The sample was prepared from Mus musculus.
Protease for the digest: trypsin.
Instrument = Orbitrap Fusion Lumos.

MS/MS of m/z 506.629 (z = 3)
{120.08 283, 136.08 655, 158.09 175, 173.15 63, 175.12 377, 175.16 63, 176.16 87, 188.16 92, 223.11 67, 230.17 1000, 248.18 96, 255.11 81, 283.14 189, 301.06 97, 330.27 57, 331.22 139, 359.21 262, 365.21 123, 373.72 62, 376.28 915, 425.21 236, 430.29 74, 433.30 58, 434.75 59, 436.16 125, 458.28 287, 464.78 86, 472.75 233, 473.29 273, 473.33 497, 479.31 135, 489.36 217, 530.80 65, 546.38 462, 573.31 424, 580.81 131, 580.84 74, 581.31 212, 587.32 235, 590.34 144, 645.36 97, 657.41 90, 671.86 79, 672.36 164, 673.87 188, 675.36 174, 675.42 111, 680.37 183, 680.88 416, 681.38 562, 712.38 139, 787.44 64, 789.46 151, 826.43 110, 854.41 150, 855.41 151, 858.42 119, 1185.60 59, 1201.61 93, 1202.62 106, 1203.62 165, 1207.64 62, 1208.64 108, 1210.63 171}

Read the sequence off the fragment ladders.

For the precursor at m/z 506.629 in charge state 3+, the neutral mass is 1516.865 Da.

y ladder as read from the C-terminus, with water plus a proton (19.018) as the base:
y1 376.28: +357.26 = K(+229.16)
y2 489.36: +113.08 = L/I
y3 546.38: +57.02 = G
y4 675.42: +129.04 = E
y5 789.46: +114.04 = N
From the end of the y ladder to the whole peptide (MH+): 728.41 = a gap of unknown composition

b ions, from the N-terminus, starting at a proton (1.007):
b1 359.21: +358.20 = E with the terminal +229.16
b2 458.28: +99.07 = V
b3 573.31: +115.03 = D

From b 573.31, y 789.46 and the neutral mass: 156.11 = R

Peptide matched to the spectrum: [+229.1629]-EVDRNEGLK[+229.1629], computed mass 1516.862 Da. These steps cannot tell L from I.

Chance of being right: 0.99
Marked peaks: tag ion = 230.17, a1 = 331.22, b1 = 359.21, b4++ = 365.21, y1 = 376.28, a2 = 430.29, b2 = 458.28, y6-NH3++ = 464.78, y6++ = 473.29, y2 = 489.36, y7++ = 530.80, y3 = 546.38, b3 = 573.31, y4-H2O = 657.41, y4 = 675.42, b4-NH3 = 712.38, y5 = 789.46, b5-NH3 = 826.43